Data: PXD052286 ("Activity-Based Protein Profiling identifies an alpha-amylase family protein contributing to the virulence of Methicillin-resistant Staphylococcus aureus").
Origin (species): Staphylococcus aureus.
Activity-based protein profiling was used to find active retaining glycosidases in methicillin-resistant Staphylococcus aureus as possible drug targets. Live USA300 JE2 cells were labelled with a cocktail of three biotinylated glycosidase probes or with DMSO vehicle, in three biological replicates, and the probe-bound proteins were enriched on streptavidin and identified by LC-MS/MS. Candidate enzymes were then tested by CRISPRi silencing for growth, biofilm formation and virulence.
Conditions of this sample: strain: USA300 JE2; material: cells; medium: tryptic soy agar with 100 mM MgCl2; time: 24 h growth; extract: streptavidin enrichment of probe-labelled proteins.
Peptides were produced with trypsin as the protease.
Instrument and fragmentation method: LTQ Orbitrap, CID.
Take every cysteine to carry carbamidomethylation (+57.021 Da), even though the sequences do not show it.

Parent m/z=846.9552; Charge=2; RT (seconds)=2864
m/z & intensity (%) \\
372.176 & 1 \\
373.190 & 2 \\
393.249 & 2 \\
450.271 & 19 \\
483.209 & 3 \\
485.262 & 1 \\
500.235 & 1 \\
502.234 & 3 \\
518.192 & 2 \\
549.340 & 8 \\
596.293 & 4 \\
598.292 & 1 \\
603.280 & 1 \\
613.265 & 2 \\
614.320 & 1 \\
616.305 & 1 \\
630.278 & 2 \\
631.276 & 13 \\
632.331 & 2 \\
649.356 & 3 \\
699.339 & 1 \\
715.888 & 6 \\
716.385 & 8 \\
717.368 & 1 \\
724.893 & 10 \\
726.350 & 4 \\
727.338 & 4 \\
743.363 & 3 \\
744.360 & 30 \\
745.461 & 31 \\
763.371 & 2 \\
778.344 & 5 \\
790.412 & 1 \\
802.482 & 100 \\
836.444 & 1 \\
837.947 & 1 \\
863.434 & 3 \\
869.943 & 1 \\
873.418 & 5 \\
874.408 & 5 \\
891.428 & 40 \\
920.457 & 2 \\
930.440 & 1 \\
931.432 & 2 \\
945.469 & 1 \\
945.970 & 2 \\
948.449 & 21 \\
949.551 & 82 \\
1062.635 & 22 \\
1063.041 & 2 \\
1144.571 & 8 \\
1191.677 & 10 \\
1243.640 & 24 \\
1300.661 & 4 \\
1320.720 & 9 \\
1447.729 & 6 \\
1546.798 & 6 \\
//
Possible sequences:
  IMQEEIFGPVVGFVK 0.99
Modified residues: none; Theoretical neutral mass: 1691.8957 Da; Error: +0.1 ppm; Bond coverage: 13 of 14; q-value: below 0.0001; Taxon: Staphylococcus aureus; Measured neutral mass: 1691.896 Da; Order taken from the database: P9-V10
Annotation: 393.249 = y3 +FVK | 450.271 = y4 +G | 549.340 = y5 +V | 745.461 = y7 +PV | 802.482 = y8 +G | 949.551 = y9 +F | 1062.635 = y10 +I | 1191.677 = y11 +E | 1320.720 = y12 +E | 724.893 = y13²⁺ +Q | 790.412 = y14²⁺ +M | 373.190 = b3 +IMQ | 502.234 = b4 +E | 631.276 = b5 +E | 744.360 = b6 +I | 891.428 = b7 +F | 948.449 = b8 +G | 1144.571 = b10 +PV | 1243.640 = b11 +V | 1300.661 = b12 +G | 1447.729 = b13 +F | 1546.798 = b14 +V | 715.888 = y13-H2O²⁺ | 716.385 = y13-NH3²⁺ | 613.265 = b5-H2O | 726.350 = b6-H2O | 727.338 = b6-NH3 | 873.418 = b7-H2O | 874.408 = b7-NH3 | 930.440 = b8-H2O | 931.432 = b8-NH3 | 603.280 = a5 | 863.434 = a7 | 920.457 = a8 | 837.947 = prec-H2O²⁺ | 372.176 = internal EEI | 500.235 = internal QEEI | 518.192 = internal MQEE